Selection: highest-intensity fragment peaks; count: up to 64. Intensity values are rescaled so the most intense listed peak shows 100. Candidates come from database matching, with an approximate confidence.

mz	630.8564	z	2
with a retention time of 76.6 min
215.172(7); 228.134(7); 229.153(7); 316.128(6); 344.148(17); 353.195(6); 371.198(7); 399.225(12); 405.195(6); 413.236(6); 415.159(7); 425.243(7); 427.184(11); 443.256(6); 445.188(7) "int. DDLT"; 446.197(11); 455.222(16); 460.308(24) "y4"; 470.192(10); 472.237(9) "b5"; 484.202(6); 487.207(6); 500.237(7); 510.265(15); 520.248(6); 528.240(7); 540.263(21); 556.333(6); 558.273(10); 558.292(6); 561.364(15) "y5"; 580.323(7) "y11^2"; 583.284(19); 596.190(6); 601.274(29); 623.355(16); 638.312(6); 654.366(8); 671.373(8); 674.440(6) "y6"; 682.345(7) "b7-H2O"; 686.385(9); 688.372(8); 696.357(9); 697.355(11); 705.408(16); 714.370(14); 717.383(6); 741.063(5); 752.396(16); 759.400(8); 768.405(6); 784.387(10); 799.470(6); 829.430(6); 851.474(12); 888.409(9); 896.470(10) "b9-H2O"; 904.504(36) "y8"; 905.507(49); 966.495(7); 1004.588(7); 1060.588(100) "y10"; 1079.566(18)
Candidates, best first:
#1 TVGVDDLTLLSK (confidence 0.99)
Chemical formula: C55H97N13O20 | Mass error: +0.8 ppm | Explained intensity: 28% | Observed mass: 1259.698 Da | Order not fixed by the main ion series: G3-V4, L9-K12

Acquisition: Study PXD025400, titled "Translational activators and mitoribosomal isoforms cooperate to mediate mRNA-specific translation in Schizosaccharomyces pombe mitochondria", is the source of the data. The sample was sourced from Schizosaccharomyces pombe 927. The digestion used trypsin. Spectra were acquired on timsTOF Pro.